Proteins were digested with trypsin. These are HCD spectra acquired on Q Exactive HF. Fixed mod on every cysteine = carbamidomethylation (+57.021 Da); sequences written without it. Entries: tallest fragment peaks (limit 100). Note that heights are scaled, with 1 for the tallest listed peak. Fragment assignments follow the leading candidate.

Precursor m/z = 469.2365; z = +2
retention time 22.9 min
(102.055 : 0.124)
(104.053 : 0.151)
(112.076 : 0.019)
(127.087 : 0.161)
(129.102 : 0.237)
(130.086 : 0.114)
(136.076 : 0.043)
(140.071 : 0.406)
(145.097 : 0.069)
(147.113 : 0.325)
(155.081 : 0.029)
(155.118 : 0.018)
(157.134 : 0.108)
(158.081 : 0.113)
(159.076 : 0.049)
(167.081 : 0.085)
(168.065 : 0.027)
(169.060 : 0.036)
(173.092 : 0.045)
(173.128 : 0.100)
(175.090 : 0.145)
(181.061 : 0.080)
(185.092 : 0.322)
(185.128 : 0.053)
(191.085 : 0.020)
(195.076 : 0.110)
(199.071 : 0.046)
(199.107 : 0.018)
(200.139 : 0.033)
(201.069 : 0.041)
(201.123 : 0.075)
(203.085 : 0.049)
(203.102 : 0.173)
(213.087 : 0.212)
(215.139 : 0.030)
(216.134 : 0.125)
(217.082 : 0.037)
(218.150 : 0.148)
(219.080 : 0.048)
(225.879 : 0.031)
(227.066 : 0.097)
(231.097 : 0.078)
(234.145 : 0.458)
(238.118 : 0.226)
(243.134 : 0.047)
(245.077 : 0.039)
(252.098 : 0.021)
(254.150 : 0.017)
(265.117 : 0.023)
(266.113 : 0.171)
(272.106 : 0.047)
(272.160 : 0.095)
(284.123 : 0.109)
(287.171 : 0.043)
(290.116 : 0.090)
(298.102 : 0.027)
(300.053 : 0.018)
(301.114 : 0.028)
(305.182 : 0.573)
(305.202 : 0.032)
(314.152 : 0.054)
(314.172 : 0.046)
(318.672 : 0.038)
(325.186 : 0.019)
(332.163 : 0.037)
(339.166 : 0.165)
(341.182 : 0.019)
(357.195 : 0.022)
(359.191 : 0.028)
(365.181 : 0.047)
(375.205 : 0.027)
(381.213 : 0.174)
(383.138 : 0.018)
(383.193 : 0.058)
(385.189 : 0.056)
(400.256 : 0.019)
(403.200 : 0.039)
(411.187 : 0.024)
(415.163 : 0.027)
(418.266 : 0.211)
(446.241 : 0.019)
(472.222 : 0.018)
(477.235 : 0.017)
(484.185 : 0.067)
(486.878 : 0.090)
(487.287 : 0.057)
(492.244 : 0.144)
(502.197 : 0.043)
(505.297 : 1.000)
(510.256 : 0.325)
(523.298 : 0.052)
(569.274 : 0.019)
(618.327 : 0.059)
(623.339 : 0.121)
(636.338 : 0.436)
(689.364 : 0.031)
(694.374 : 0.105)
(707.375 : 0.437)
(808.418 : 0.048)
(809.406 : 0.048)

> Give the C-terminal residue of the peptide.
That is lysine (K).

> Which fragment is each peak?
y1	147.113
y2	234.145
y3	305.182
y4	418.266
y5	505.297
y6	636.338
y6²⁺	318.672
y7	707.375
y8	808.418
b2	231.097
y1-H2O	129.102
y1-NH3	130.086
y2-H2O	216.134
y3-H2O	287.171
y4-H2O	400.256
y4-NH3²⁺	201.123
y5-H2O	487.287
y6-H2O	618.327
y7-H2O	689.364
b2-H2O	213.087
b3-H2O	284.123
b4-H2O	415.163
b5-H2O	502.197
a1	102.055
a2	203.102
internal-TA-CO	145.097
internal-TA-H2O	155.081
internal-IA-CO	157.134
internal-AS	159.076
internal-TA	173.092
internal-AM-CO	175.090
internal-IA	185.128
internal-MS-CO	191.085
internal-MS-H2O	201.069
internal-AM	203.085
internal-MS	219.080
internal-SIA-H2O	254.150
internal-AMS-H2O	272.106
internal-SIA	272.160
internal-AMS	290.116
internal-MSI-H2O	314.152
internal-MSI	332.163
internal-SIAS	359.191
internal-AMSI	403.200
M immonium	104.053

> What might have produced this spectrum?
ETAMSIASK (high, 99%)